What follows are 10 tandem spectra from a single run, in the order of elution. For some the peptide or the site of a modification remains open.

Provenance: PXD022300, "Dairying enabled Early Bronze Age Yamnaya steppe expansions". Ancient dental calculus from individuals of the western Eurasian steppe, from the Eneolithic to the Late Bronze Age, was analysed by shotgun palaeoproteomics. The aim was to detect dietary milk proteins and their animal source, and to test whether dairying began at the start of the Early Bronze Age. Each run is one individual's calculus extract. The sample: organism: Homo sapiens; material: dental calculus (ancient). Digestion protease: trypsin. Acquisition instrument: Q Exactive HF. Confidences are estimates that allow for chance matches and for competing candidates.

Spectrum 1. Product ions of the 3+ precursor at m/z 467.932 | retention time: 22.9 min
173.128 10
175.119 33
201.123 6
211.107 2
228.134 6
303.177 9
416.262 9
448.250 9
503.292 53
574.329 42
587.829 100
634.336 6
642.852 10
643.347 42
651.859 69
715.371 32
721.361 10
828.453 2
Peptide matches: {"VQTRTQ[Deamidated]IASLQR": "95%"}
Monoisotopic mass: 1400.7736 Da
Observed mass: 1400.774 Da
Peaks accounted for:
173.128 10 internal SL-CO
175.119 33 y1
201.123 6 internal SL
211.107 2 b2-NH3
228.134 6 b2
303.177 9 y2
416.262 9 y3
448.250 9 ?
503.292 53 y4
574.329 42 y5
587.829 100 y10(2+)
634.336 6 ?
642.852 10 y11-H2O(2+)
643.347 42 y11-NH3(2+)
651.859 69 y11(2+)
715.371 32 b6
721.361 10 ?
828.453 2 b7

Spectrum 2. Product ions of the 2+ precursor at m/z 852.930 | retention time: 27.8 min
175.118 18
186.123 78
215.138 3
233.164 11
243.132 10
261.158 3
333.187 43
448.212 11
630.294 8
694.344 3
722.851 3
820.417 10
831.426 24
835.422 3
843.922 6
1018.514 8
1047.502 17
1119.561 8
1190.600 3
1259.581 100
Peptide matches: {"FLGKPN[Deamidated]TDQAIADSAR": "98%"}
Monoisotopic mass: 1703.8479 Da
Observed mass: 1703.845 Da
Peaks accounted for:
175.118 18 y1
186.123 78 internal GK
215.138 3 ?
233.164 11 a2
243.132 10 ?
261.158 3 b2
333.187 43 y3
448.212 11 y4
630.294 8 y12(2+)
694.344 3 y13(2+)
722.851 3 y14(2+)
820.417 10 ?
831.426 24 y8
835.422 3 ?
843.922 6 prec-H2O(2+)
1018.514 8 ?
1047.502 17 y10
1119.561 8 ?
1190.600 3 ?
1259.581 100 y12

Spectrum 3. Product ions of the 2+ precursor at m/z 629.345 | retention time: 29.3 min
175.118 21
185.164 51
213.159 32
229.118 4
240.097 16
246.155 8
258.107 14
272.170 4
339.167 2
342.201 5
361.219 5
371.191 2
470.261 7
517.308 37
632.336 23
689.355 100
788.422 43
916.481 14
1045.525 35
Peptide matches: {"VIEQVGN[Deamidated]GVSVR": "99%"}
Monoisotopic mass: 1256.6725 Da
Observed mass: 1256.675 Da
Peaks accounted for:
175.118 21 y1
185.164 51 a2
213.159 32 b2
229.118 4 ?
240.097 16 internal EQ-H2O
246.155 8 ?
258.107 14 internal EQ
272.170 4 ?
339.167 2 ?
342.201 5 b3
361.219 5 y3
371.191 2 internal IEQ
470.261 7 b4
517.308 37 y5
632.336 23 y6
689.355 100 y7
788.422 43 y8
916.481 14 y9
1045.525 35 y10

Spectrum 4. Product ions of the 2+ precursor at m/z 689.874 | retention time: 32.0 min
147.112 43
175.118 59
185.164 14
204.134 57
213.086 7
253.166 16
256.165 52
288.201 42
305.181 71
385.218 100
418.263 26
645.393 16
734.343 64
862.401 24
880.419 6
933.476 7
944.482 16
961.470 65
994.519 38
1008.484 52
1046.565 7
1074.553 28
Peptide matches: {"LRN[Deamidated]AYDAGVLTGK": "98%"}
Monoisotopic mass: 1377.7252 Da
Observed mass: 1377.733 Da
Peaks accounted for:
147.112 43 y1
175.118 59 ?
185.164 14 ?
204.134 57 y2
213.086 7 ?
253.166 16 b2-NH3
256.165 52 ?
288.201 42 ?
305.181 71 y3
385.218 100 b3
418.263 26 y4
645.393 16 y7
734.343 64 b6
862.401 24 b8
880.419 6 ?
933.476 7 a9
944.482 16 ?
961.470 65 b9
994.519 38 y10
1008.484 52 ?
1046.565 7 a10
1074.553 28 b10

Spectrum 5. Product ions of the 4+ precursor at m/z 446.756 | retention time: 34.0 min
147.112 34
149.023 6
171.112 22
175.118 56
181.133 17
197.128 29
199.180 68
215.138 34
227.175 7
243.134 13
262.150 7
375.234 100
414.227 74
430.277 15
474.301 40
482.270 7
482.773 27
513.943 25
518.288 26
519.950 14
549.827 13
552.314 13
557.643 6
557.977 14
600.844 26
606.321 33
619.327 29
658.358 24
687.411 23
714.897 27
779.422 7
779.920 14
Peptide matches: {"IIELDKNRN[Deamidated]NVVLSR": "45%", "IIELDKN[Deamidated]RNNVVLSR": "40%", "IIELDKNRNN[Deamidated]VVLSR": "10%"}
Observed mass: 1782.995 Da
Peaks accounted for (top candidate):
147.112 34 ?
149.023 6 ?
171.112 22 ?
175.118 56 y1
181.133 17 ?
197.128 29 ?
199.180 68 a2
215.138 34 internal IE-CO
227.175 7 b2
243.134 13 internal IE
262.150 7 y2
375.234 100 y3
414.227 74 ?
430.277 15 ?
474.301 40 y4
482.270 7 ?
482.773 27 ?
513.943 25 ?
518.288 26 ?
519.950 14 y13(3+)
549.827 13 ?
552.314 13 ?
557.643 6 y14(3+)
557.977 14 ?
600.844 26 y10(2+)
606.321 33 b10(2+)
619.327 29 ?
658.358 24 y11(2+)
687.411 23 y6
714.897 27 y12(2+)
779.422 7 y13(2+)
779.920 14 ?

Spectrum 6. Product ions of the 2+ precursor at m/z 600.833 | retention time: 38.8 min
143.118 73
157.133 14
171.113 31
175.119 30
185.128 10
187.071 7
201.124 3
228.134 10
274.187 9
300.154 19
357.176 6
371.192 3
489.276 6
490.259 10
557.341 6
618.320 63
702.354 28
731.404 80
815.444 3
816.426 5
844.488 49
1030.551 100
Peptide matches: {"AVGELIQ[Deamidated]SQVR": "50%", "AVGELIQSQ[Deamidated]VR": "45%"}
Observed mass: 1199.651 Da
Peaks accounted for (top candidate):
143.118 73 a2
157.133 14 ?
171.113 31 b2
175.119 30 y1
185.128 10 ?
187.071 7 internal GE
201.124 3 ?
228.134 10 b3
274.187 9 y2
300.154 19 internal GEL
357.176 6 b4
371.192 3 ?
489.276 6 y4
490.259 10 ?
557.341 6 ?
618.320 63 y5
702.354 28 ?
731.404 80 y6
815.444 3 ?
816.426 5 ?
844.488 49 y7
1030.551 100 y9

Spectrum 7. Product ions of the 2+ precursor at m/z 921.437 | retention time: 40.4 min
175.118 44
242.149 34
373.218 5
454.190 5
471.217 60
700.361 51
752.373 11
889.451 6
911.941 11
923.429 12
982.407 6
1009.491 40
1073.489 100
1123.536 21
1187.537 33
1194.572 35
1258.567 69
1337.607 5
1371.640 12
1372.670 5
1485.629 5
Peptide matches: {"DAVNAIANPQ[Deamidated]M[Oxidation]PEIGER": "70%", "DAVNAIANP[Oxidation]Q[Deamidated]MPEIGER": "20%"}
Observed mass: 1840.859 Da
Peaks accounted for (top candidate):
175.118 44 y1
242.149 34 ?
373.218 5 ?
454.190 5 b5-NH3
471.217 60 b5
700.361 51 y6
752.373 11 ?
889.451 6 ?
911.941 11 ?
923.429 12 ?
982.407 6 ?
1009.491 40 y9-CH4SO
1073.489 100 y9
1123.536 21 y10-CH4SO
1187.537 33 y10
1194.572 35 y11-CH4SO
1258.567 69 y11
1337.607 5 ?
1371.640 12 y12
1372.670 5 ?
1485.629 5 ?

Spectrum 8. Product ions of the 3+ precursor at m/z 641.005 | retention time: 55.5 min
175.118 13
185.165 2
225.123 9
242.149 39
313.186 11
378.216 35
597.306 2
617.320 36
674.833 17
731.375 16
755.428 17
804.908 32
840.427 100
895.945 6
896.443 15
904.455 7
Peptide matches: {"IQAFLDSYLDGAAAQPKL": "90%"}
Monoisotopic mass: 1919.9993 Da
Observed mass: 1919.993 Da
Specificity: one end was not made by the enzyme
Peaks accounted for:
175.118 13 ?
185.165 2 ?
225.123 9 b2-NH3
242.149 39 b2
313.186 11 b3
378.216 35 y8(2+)
597.306 2 ?
617.320 36 y12(2+)
674.833 17 y13(2+)
731.375 16 y14(2+)
755.428 17 y8
804.908 32 y15(2+)
840.427 100 y16(2+)
895.945 6 y17-NH3(2+)
896.443 15 ?
904.455 7 y17(2+)

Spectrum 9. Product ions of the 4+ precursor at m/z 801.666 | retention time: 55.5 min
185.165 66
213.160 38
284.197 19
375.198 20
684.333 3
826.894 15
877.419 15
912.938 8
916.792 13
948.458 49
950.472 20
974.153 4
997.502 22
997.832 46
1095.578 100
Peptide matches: {"VIAATGLDVEPEELDRRAGDPPQLIGDAER selected as M+1": "60%"}
Observed mass: 3202.635 Da (M+1 peak)
Peaks accounted for:
185.165 66 a2
213.160 38 b2
284.197 19 b3
375.198 20 y3
684.333 3 ?
826.894 15 ?
877.419 15 ?
912.938 8 ?
916.792 13 ?
948.458 49 ?
950.472 20 ?
974.153 4 ?
997.502 22 y28(3+)
997.832 46 y28(3+) isotope
1095.578 100 y10

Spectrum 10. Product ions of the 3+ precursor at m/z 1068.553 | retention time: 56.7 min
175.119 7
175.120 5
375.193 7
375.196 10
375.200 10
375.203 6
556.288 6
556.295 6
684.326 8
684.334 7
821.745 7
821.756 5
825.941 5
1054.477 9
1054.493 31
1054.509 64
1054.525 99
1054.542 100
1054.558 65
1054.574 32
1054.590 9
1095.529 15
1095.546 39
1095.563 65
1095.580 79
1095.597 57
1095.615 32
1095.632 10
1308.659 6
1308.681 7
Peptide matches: {"VIAATGLDVEPEELDRRAGDPPQLIGDAER selected as M+1": "60%"}
Observed mass: 3202.637 Da (M+1 peak)
Peaks accounted for:
175.119 7 y1
175.120 5 ?
375.193 7 ?
375.196 10 ?
375.200 10 y3
375.203 6 ?
556.288 6 ?
556.295 6 ?
684.326 8 ?
684.334 7 ?
821.745 7 ?
821.756 5 ?
825.941 5 y15(2+)
1054.477 9 ?
1054.493 31 ?
1054.509 64 ?
1054.525 99 ?
1054.542 100 b20(2+)
1054.558 65 ?
1054.574 32 ?
1054.590 9 ?
1095.529 15 ?
1095.546 39 ?
1095.563 65 ?
1095.580 79 y10
1095.597 57 ?
1095.615 32 ?
1095.632 10 ?
1308.659 6 ?
1308.681 7 ?